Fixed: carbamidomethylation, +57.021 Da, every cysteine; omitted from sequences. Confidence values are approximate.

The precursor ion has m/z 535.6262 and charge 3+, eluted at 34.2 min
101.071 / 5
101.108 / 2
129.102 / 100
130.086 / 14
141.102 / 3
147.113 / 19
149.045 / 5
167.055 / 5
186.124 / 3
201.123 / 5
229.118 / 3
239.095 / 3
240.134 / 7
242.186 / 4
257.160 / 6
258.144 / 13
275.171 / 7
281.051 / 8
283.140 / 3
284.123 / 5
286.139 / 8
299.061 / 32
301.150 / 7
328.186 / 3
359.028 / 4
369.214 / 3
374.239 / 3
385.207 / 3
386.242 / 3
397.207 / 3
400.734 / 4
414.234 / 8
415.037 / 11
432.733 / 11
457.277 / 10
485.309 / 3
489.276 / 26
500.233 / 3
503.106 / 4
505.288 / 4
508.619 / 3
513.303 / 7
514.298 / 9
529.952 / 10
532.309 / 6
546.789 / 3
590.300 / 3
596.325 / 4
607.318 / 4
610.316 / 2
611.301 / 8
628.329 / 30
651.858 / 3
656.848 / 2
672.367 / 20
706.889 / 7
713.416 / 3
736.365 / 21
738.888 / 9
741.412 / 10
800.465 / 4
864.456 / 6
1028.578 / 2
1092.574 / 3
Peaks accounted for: 101.071: Imm-Q, 101.108: a1, 129.102: y1-H2O, 130.086: y1-NH3, 147.113: y1, 186.124: b2, 201.123: internal-TV, 229.118: internal-DI, 242.186: internal-IK, 257.160: y2-H2O, 258.144: y2-NH3, 275.171: y2, 283.140: b3-H2O, 284.123: b3-NH3, 286.139: internal-GDI, 301.150: b3, 328.186: internal-DIV, 374.239: y3, 385.207: internal-GDIV, 386.242: a4, 397.207: b4-NH3, 400.734: y8-CH4SO^2, 414.234: b4, 432.733: y8^2, 457.277: y4-H2O, 485.309: a5, 489.276: y9^2, 513.303: b5, 514.298: y5-H2O, 529.952: p-NH3^3, 532.309: y5, 546.789: y10^2, 596.325: y11^2, 607.318: b12-H2O^2, 610.316: b6-H2O, 611.301: b6-NH3, 628.329: b6, 656.848: b13-H2O^2, 672.367: y7-CH4SO, 706.889: y14-CH4SO^2, 713.416: a7, 736.365: y7, 738.888: y14^2, 741.412: b7, 800.465: y8-CH4SO, 864.456: y8, 1028.578: y10-CH4SO, 1092.574: y10
Likeliest peptide: KGDIVDIKGM(ox)GTVQK
Chance of being right: 0.99
Theoretical neutral mass: 1603.8603 Da
Mass error: -2.2 ppm
Share of listed intensity explained: 82%
Cleavages seen: 12 of 14
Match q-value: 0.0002
Protein: Large ribosomal subunit protein eL21 (Rpl21, O09167)
Protein's organism: Mus musculus
Residues the ladder does not order: G9-M10, G11-T12

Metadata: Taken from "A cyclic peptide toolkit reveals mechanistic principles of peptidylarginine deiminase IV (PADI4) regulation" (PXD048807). The sample was taken from Mus musculus. Experimental condition: strain: E14 mouse embryonic stem cells; material: cell lysate; genotype: stable expression of human PADI4; extract: cyclic peptide pull-down. Digested with trypsin. Acquisition: HCD on Q Exactive.